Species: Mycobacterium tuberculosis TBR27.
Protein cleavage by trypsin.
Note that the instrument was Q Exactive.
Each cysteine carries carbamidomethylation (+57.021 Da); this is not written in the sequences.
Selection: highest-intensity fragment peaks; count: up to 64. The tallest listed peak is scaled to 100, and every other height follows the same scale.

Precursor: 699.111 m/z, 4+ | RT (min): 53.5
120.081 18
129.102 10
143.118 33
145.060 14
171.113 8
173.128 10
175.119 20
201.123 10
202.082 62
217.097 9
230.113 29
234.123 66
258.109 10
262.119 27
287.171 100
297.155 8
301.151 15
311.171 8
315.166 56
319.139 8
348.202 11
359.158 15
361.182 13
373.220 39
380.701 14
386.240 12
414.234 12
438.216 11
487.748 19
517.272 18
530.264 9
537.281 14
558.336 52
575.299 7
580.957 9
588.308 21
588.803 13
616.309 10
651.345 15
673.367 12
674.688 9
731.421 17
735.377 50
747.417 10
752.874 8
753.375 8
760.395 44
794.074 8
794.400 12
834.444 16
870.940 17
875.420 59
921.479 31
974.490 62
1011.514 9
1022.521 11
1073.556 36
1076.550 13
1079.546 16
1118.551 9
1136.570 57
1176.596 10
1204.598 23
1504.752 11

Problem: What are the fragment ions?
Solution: 143.118 GI-CO internal, 145.060 b_2, 171.113 GI internal, 173.128 VT-CO internal, 175.119 y_1, 201.123 VT internal, 202.082 b_3, 230.113 TQ internal, 258.109 QE internal, 287.171 a_4, 297.155 b_4-H2O, 301.151 VSN internal, 315.166 b_4, 348.202 PIH internal, 359.158 TQE internal, 373.220 y_3, 380.701 y_7²⁺, 386.240 a_5, 414.234 b_5, 438.216 y_8²⁺, 487.748 y_9²⁺, 537.281 y_10²⁺, 558.336 y_5, 580.957 y_16³⁺, 673.367 y_6, 674.688 y_19³⁺, 752.874 y_14²⁺, 753.375 y_14²⁺ isotope, 760.395 y_7, 794.074 y_22³⁺, 794.400 y_22³⁺ isotope, 870.940 y_16²⁺, 875.420 y_8, 974.490 y_9, 1073.556 y_10, 1118.551 b_22²⁺, 1204.598 y_11, 1504.752 y_14

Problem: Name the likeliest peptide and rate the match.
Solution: {"SGGIVTQEAPIHVSNVMVVDSDGKPTR": "99%"}

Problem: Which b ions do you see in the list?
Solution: b2, b3, b4, b5 and b22.

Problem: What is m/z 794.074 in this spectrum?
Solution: m/z 794.074 is identified as y_22³⁺, representing the last 22 residues (TQEAPIHVSNVMVVDSDGKPTR), charge 3+.

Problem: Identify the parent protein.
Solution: Large ribosomal subunit protein uL24 (rplX, P9WHB7), residues 56 to 82.